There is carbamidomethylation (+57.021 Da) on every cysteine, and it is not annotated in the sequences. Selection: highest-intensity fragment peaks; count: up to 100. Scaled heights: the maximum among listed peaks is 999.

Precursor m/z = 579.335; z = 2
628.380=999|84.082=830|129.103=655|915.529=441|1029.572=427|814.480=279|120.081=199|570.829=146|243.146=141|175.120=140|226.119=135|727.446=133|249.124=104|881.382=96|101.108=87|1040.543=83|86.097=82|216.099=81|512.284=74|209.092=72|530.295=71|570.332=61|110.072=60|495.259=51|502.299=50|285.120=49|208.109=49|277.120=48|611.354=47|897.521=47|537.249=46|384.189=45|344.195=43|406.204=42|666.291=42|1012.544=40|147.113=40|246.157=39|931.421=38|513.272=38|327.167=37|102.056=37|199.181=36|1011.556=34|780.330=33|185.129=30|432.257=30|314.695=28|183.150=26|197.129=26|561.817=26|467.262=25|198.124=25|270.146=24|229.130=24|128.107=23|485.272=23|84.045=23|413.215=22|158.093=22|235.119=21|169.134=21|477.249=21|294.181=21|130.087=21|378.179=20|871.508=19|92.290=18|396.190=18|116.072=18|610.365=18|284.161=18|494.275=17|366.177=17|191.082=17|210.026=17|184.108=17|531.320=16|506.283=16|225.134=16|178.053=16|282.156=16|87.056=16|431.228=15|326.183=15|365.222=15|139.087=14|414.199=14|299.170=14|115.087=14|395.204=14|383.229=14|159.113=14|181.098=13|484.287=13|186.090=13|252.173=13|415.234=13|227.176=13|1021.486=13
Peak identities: 84.082 = immonium K-NH3, 87.056 = immonium N, 101.108 = a1, 158.093 = y1-NH3, 169.134 = internal-VP-CO, 175.120 = y1, 197.129 = internal-VP, 216.099 = internal-NT, 225.134 = b2-H2O, 226.119 = b2-NH3, 229.130 = y2-NH3, 243.146 = b2, 246.157 = y2, 284.161 = internal-SVP, 314.695 = y6^2+, 326.183 = b3-H2O, 327.167 = b3-NH3, 344.195 = b3, 383.229 = internal-SVPV, 413.215 = b4-H2O, 414.199 = b4-NH3, 415.234 = y4-NH3, 431.228 = b4, 432.257 = y4, 502.299 = a5, 506.283 = y10-H2O^2+, 512.284 = b5-H2O, 513.272 = b5-NH3, 530.295 = b5, 570.332 = parent-H2O^2+, 570.829 = parent-NH3^2+, 610.365 = y6-H2O, 611.354 = y6-NH3, 628.380 = y6, 727.446 = y7, 814.480 = y8, 897.521 = y9-H2O, 915.529 = y9, 1011.556 = y10-H2O, 1012.544 = y10-NH3, 1029.572 = y10
Proposed peptides:
#1 KNTSVPVSVAR | very high, 99%
Mods: none
Calculated monoisotopic mass: 1156.6564 Da
Intensity explained: 65%
Bond coverage: 8 of 10
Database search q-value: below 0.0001
Taxon: Gibberella zeae
Observed mass: 1156.655 Da
Residues the ladder does not order: P6-V7, S8-V9

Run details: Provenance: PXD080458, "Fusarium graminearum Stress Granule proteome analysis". Taxonomy: Fusarium graminearum. Sample conditions: extract: stress granule-enriched fraction. The protein sample was treated with trypsin for digestion. Data were collected on Q Exactive.